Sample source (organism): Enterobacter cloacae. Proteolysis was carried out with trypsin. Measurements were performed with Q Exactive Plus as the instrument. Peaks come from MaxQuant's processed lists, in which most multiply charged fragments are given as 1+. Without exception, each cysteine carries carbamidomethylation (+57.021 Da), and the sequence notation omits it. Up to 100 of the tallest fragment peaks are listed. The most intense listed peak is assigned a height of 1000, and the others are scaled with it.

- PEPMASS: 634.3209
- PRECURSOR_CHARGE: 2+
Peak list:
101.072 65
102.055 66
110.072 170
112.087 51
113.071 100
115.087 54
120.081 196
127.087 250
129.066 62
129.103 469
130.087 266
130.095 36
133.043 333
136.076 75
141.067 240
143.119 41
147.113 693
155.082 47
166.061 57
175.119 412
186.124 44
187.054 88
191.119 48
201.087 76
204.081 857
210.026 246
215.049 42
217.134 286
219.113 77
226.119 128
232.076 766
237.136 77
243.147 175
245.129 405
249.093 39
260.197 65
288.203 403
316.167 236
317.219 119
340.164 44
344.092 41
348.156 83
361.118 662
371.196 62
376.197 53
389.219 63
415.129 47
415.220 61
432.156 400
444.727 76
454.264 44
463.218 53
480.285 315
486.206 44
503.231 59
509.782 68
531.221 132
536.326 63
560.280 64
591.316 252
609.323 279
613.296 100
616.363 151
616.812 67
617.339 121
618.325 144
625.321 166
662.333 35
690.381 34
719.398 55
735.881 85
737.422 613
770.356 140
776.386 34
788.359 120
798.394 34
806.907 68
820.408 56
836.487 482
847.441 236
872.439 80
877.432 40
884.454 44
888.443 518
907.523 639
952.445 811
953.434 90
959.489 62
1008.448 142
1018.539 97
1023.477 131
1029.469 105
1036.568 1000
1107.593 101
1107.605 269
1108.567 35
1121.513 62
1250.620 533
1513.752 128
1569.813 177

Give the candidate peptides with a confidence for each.
CAEAVKEYGIK
Assignment confidence: confident, 99%

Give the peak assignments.
immonium E	102.06
y1-H2O	129.10
y1-NH3	130.09
a1	133.04
immonium Y	136.08
y1	147.11
internal-AE	201.09
a2	204.08
b2	232.08
y2	260.20
y3	317.22
b3	361.12
b4	432.16
y8^2+	454.26
internal-EYGI	463.22
y4	480.29
a5	503.23
y9-H2O^2+	509.78
b5	531.22
y5-H2O	591.32
y5	609.32
precursor-H2O^2+	625.32
y6	737.42
b7-H2O	770.36
b7	788.36
y7	836.49
y8	907.52
b9	1008.45
y9	1036.57
y10	1107.61

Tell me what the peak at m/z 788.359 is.
That's b7 at m/z 788.359, in other words the first 7 residues (CAEAVKE), charge 1+.

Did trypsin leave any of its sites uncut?
Cleavage did not occur after K6; the total is 1.

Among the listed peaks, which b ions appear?
b2, b3, b4, b5, b7 and b9.